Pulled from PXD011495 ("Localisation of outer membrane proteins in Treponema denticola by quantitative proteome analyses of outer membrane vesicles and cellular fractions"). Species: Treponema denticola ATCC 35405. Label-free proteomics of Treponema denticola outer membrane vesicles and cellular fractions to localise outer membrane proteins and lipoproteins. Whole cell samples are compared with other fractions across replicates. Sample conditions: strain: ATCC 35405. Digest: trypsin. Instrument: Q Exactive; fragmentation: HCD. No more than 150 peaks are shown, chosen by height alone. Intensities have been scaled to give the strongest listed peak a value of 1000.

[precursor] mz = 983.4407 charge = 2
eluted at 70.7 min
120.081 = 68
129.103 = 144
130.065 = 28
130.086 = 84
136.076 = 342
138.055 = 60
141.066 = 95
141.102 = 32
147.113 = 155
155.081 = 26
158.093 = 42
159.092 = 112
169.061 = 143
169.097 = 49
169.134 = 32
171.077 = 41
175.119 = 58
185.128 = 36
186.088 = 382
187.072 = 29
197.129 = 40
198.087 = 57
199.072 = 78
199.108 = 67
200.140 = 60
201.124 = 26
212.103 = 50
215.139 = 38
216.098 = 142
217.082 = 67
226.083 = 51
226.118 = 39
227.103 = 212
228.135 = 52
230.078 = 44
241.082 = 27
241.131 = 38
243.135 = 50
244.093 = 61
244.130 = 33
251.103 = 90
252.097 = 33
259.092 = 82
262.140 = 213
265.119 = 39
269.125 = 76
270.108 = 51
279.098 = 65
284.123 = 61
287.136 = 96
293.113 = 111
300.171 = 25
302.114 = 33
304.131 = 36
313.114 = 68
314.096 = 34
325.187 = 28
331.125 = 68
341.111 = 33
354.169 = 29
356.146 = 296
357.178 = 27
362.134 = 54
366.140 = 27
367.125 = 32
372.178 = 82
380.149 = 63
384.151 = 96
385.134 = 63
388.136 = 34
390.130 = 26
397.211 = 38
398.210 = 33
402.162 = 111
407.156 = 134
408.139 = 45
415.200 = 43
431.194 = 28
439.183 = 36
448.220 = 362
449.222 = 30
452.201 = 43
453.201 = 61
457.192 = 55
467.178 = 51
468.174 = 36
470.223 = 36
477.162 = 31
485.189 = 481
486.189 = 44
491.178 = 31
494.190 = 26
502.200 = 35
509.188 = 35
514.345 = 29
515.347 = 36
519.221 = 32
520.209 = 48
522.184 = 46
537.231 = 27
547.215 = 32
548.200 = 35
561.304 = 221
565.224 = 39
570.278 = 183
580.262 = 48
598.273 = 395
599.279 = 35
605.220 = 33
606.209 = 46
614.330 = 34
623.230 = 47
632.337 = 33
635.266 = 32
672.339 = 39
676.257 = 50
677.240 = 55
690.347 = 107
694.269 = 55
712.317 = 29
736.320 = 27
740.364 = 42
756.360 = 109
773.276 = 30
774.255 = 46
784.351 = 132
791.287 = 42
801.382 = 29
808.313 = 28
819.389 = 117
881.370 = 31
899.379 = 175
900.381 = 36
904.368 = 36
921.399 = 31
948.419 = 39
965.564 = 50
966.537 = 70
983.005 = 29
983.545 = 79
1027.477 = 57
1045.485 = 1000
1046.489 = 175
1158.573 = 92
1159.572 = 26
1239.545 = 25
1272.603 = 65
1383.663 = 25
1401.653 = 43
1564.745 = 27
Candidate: ANTDYENIPEEELWDK (very high, 99%)
Chemical formula: C86H124N20O33 | Calculated mass: 1964.8640 Da | Precursor error: +1.5 ppm | Intensity explained: 74% | Bonds covered: 13 of 15 | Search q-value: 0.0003 | Residues the ladder does not order: A1-N2, P9-E10
Interpreted peaks: y8 1045.49 | int PEEE 485.19 | int PEEEL 598.27 | b2 186.09 | y3 448.22 | immonium Y 136.08 | int PEE 356.15 | y4 561.30 | y2 262.14 | int PE 227.10 | y8+i 1046.49 | y1 147.11 | y1-H2O 129.10 | b2-NH3 169.06 | int NT 216.10 | int YEN 407.16 | int PEEELW 784.35 | y6 819.39 | immonium W 159.09 | int YE 293.11 | b4 402.16 | y5 690.35 | b4-H2O 384.15 | b3 287.14 | y9 1158.57 | int DY-CO 251.10 | y1-NH3 130.09 | int EE 259.09 | int EEL 372.18 | int TD-H2O 199.07 | b3-H2O 269.13 | int NTD-H2O 313.11 | int NTD 331.13 | int TD 217.08 | int PE-CO 199.11 | int DY 279.10 | y10 1272.60 | b4-NH3 385.13 | int TDY 380.15 | int EN 244.09 | int NI-CO 200.14 | y8-H2O 1027.48 | int NT-H2O 198.09 | b6-NH3 677.24 | b6 694.27 | int TDY-H2O 362.13 | int NI 228.14 | int EN-H2O 226.08 | b3-NH3 270.11 | int EL 243.14 | b6-H2O 676.26 | int DYEN 522.18 | int DYE 408.14 | int PEEE+i 486.19 | int LWD 415.20 | y11 1401.65 | a2 158.09 | b7-NH3 791.29 | int YE-CO 265.12 | y5-H2O 672.34 | b5 565.22 | int EL-CO 215.14 | b8-NH3 904.37 | b5-NH3 548.20 | int PEEEL+i 599.28 | int TDYE 509.19 | int EEE 388.14 | int WD 302.11 | y2-H2O 244.13 | b5-H2O 547.22 | b8 921.40 | y3+i 449.22 | y6-H2O 801.38 | int EEL-H2O 354.17 | y3-NH3 431.19 | int NIP 325.19 | b7 808.31 | a5 537.23 | int ENI 357.18 | int EE-H2O 241.08 | int NTDY 494.19 | y9+i 1159.57 | int DYE-H2O 390.13 | int LW 300.17